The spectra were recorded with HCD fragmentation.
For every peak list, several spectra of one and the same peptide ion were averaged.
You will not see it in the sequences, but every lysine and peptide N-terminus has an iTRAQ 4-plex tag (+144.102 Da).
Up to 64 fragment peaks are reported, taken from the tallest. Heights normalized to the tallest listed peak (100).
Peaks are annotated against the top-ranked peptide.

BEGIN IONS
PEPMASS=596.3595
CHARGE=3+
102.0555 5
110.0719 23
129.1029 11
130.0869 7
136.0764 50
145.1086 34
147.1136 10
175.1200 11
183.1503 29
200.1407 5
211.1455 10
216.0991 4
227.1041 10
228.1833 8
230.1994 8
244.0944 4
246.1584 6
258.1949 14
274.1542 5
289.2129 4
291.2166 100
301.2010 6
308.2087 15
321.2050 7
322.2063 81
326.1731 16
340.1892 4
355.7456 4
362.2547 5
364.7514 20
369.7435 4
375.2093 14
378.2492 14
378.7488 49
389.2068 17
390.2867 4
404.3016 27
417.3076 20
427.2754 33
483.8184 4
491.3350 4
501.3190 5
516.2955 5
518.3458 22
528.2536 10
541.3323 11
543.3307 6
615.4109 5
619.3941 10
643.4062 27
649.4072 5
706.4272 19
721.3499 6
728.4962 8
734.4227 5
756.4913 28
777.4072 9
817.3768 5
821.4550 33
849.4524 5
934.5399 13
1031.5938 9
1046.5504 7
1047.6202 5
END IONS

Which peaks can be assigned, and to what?
291.2166: y1 +K | 404.3016: y2 +I | 518.3458: y3 +N | 619.3941: y4 +T | 706.4272: y5 +S | 821.4550: y6 +D | 934.5399: y7 +I | 1031.5938: y8 +P | 516.2955: y8^2+ | 417.3076: b1 +K | 643.4062: b3 +PE | 322.2063: b3^2+ | 756.4913: b4 +I | 378.7488: b4^2+ | 427.2754: b5^2+ +P | 483.8184: b6^2+ +I | 541.3323: b7^2+ +D | 501.3190: y3-17 | 369.7435: b4-18^2+ | 615.4109: a3 | 728.4962: a4 | 183.1503: internal-IP-28 | 211.1455: internal-IP | 216.0991: internal-TN | 227.1041: internal-PE | 326.1731: internal-PID | 340.1892: internal-PEI | 102.0555: imm. E | 145.1086: whole tag

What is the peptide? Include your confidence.
KPEIPIDSTNIK - 99%

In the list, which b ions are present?
b1, b3, b4, b5, b6 and b7.

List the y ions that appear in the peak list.
y1, y2, y3, y4, y5, y6, y7 and y8.

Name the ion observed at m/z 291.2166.
m/z 291.2166: y1, the last residue (K), charge 1+.